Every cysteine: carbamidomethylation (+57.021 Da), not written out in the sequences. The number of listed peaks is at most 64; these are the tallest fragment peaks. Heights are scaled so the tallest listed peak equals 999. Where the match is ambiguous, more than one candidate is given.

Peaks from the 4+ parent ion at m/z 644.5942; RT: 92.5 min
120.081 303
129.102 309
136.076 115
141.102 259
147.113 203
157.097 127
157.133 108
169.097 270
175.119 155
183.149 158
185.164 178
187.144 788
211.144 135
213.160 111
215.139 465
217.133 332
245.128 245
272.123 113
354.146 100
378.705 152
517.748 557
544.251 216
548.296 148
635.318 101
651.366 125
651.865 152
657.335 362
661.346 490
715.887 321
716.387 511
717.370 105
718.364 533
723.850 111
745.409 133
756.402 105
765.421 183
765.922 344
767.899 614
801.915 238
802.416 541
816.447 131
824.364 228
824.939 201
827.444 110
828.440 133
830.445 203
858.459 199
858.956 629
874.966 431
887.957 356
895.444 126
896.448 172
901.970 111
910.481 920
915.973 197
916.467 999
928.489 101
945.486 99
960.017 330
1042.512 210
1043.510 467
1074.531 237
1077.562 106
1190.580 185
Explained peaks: 175.12 y(1) +R, 548.30 y(9)++, 661.35 y(11)++ +PE, 718.36 y(12)++ +N, 767.90 y(13)++ +V, 874.97 y(15)++ +TI, 910.48 y(16)++ +A, 960.02 y(17)++ +V, 169.10 b(2) +PA, 544.25 b(6), 657.34 b(7) +I, 756.40 b(8) +V, 827.44 b(9) +A, 928.49 b(10) +T, 901.97 y(16)-NH3++, 141.10 a(2), 120.08 F immonium
Rank 1: PAFGGNIVATIVNPEHRPQMATVR
Chance of being right: 0.99
Calculated monoisotopic mass: 2574.3489 Da; Precursor error: -0.5 ppm; Neutral mass: 2574.348 Da; Stretches of unproven order: P1-A2, F3-N6, P14-E15, H16-V23

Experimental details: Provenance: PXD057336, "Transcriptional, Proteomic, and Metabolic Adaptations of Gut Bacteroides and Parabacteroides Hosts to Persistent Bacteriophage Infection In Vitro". Enzyme: trypsin. Recorded with HCD fragmentation (instrument: Orbitrap Exploris 480).